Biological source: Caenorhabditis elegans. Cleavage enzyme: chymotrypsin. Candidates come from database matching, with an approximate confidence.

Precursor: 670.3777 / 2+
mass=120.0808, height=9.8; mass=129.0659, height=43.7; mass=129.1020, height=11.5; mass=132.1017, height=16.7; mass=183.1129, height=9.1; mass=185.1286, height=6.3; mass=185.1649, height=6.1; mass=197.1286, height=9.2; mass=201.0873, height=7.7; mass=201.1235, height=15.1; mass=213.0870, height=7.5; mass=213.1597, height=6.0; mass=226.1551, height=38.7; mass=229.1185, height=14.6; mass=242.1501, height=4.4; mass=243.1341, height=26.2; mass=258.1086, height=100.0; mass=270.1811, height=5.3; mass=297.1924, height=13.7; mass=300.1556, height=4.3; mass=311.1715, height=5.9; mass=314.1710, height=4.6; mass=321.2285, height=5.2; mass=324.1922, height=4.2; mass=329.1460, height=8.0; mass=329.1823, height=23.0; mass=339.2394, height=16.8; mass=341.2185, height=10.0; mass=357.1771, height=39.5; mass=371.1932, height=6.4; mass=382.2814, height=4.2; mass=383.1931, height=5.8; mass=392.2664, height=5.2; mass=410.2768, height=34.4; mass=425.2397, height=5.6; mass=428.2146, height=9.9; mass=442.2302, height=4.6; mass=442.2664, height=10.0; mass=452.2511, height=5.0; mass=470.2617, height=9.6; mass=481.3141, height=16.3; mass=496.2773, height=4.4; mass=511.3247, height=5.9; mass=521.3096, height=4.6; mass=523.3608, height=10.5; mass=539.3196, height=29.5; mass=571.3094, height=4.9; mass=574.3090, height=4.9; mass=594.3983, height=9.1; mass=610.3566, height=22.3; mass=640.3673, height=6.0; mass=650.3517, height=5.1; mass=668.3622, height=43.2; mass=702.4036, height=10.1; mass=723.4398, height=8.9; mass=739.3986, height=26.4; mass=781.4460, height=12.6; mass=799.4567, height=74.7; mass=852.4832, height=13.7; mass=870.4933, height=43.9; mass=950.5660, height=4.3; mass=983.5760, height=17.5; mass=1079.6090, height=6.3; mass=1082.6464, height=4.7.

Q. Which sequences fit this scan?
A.
1. GAEVIAPKLAEEL, probability 0.99

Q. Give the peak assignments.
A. 129.0659 b2+, 132.1017 y1+, 185.1286 IA internal, 185.1649 VI-CO internal, 201.0873 AE internal, 201.1235 EV-CO internal, 213.1597 VI internal, 226.1551 PK internal, 229.1185 EV internal, 243.1341 y2-H2O+, 258.1086 b3+, 297.1924 APK internal, 300.1556 AEV internal, 314.1710 LAE internal, 329.1823 a4+, 339.2394 PKL internal, 357.1771 b4+, 410.2768 IAPK internal, 442.2664 a5+, 452.2511 b5-H2O+, 470.2617 b5+, 539.3196 PKLAE internal, 574.3090 y5+, 668.3622 PKLAEE internal, 702.4036 y6+, 781.4460 y7-H2O+, 799.4567 y7+, 852.4832 y8-H2O+, 870.4933 y8+, 950.5660 b10+, 983.5760 y9+, 1079.6090 b11+, 1082.6464 y10+

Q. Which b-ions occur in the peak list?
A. b2, b3, b4, b5, b10 and b11.

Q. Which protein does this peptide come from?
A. Glutamate dehydrogenase (gdh-1, Q23621), residues 54 to 66.

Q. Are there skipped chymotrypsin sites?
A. 1, after L9.